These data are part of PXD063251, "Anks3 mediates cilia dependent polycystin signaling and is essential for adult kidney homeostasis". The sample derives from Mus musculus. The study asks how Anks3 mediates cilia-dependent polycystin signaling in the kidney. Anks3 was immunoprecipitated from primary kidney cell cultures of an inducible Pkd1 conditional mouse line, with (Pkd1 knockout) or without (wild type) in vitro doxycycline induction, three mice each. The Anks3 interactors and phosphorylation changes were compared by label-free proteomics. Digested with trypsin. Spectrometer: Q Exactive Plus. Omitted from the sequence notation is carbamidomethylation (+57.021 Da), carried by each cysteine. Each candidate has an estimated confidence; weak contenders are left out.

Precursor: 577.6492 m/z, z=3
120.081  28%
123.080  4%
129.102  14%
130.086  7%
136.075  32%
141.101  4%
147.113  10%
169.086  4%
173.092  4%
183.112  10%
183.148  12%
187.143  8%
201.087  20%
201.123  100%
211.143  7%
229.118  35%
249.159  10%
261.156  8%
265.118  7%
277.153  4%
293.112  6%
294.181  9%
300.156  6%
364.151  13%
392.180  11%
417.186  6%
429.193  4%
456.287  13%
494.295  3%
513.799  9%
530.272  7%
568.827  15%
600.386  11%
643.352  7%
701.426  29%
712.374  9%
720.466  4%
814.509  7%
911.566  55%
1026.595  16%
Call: DLAEYLDPLTTVRPK 99%
PTMs: none | Molecular formula: C78H127N19O25 | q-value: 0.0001
Ions assigned: [(201.123, "a2"), (911.566, "y8"), (229.118, "b2"), (136.075, "imm(Y)"), (701.426, "y6"), (201.087, "internal AE"), (1026.595, "y9"), (129.102, "y1-H2O"), (456.287, "y8(2+)"), (364.151, "internal AEY"), (183.148, "internal PL-CO"), (600.386, "y5"), (392.180, "internal YLD"), (249.159, "internal YL-CO"), (147.113, "y1"), (513.799, "y9(2+)"), (265.118, "internal EY-CO"), (130.086, "y1-NH3"), (643.352, "y11-NH3(2+)"), (814.509, "y7"), (211.143, "internal PL"), (300.156, "b3"), (293.112, "internal EY"), (173.092, "internal AE-CO"), (277.153, "internal YL"), (429.193, "b4")]